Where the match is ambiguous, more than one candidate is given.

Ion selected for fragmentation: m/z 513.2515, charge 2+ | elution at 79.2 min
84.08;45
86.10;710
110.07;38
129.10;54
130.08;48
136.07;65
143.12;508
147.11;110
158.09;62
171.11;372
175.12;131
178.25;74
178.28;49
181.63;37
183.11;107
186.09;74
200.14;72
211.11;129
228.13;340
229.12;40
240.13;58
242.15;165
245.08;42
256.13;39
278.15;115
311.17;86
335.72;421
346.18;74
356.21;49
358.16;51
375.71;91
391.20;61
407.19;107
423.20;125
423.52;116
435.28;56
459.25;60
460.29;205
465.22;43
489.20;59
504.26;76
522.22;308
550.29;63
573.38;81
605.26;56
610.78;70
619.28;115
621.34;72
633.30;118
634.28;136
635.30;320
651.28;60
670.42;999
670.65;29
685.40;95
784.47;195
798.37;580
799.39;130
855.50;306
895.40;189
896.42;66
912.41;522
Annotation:
immonium L/I	86.10
y1-H2O	129.10
y1-NH3	130.08
immonium Y	136.07
y1	147.11
a2	200.14
b2-NH3	211.11
b2	228.13
y2	278.15
LDE internal	358.16
b3	391.20
y3	407.19
prec-H2O++	504.26
y4	522.22
y5	635.30
y6	798.37
y7-NH3	895.40
y7	912.41
Sequence: INYLDEMK, probability 0.99
Molecular formula: C45H72N10O15S
Precursor mass error: -1.4 ppm
Explained intensity: 40%

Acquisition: Sample conditions: organism: Saccharomyces cerevisiae. The proteins were cleaved with trypsin. The fragmentation method was HCD.